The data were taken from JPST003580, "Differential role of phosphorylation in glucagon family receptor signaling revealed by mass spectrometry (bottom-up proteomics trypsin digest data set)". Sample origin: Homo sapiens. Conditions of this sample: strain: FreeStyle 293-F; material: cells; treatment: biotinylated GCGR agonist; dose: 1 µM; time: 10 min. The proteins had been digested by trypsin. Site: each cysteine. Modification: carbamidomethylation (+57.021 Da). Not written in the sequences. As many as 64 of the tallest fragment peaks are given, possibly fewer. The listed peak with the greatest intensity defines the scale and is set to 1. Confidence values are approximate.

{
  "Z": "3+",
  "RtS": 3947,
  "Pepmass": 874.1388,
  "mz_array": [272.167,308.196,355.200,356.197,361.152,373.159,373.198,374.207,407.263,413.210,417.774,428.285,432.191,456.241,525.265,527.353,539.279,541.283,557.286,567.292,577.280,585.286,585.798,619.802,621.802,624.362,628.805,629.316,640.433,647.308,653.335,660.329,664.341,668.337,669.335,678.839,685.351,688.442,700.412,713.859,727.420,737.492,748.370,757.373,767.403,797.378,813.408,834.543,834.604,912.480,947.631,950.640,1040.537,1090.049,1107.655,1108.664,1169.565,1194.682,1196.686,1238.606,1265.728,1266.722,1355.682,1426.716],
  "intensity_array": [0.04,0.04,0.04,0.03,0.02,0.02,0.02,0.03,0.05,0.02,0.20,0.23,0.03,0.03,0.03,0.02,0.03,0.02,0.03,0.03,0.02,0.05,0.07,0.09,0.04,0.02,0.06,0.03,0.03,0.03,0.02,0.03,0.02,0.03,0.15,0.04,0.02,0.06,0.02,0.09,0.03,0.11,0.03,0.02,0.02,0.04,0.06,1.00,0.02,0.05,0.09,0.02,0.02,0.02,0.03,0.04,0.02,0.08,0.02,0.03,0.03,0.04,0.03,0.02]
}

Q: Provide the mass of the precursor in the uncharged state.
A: 2619.395 Da; that is (m/z − 1.00728) times 3.

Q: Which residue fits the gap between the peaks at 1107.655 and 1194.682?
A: The distance between the peaks is 87.027, which fits the residue mass of serine (S), 87.032.

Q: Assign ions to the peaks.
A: 428.285 (y4), 527.353 (y5 +V), 640.433 (y6 +L), 737.492 (y7 +P), 834.543 (y8 +P), 417.774 (y8++), 947.631 (y9 +L), 1107.655 (y10 +C), 1194.682 (y11 +S), 1265.728 (y12 +A), 557.286 (b6), 685.351 (b7 +Q), 813.408 (b8 +Q), 912.480 (b9 +V), 1040.537 (b10 +Q), 1169.565 (b11 +E), 1355.682 (b13 +SV), 1426.716 (b14 +A), 624.362 (y12-H2O++), 355.200 (b4-H2O), 539.279 (b6-H2O), 1238.606 (b12-H2O), 308.196 (internal-LPP), 361.152 (internal-SCL), 407.263 (internal-PPLV), 432.191 (internal-ASCL), 668.337 (internal-PSQQVQ), 1108.664 (y10 isotope), 1266.722 (y12 isotope)

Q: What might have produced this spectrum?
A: ALSTPSQQVQESVASCLPPLVPAIK
Confidence: 99%

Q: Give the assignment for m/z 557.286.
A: The identity of the m/z 557.286 peak is b6: the first 6 residues (ALSTPS), charge 1+.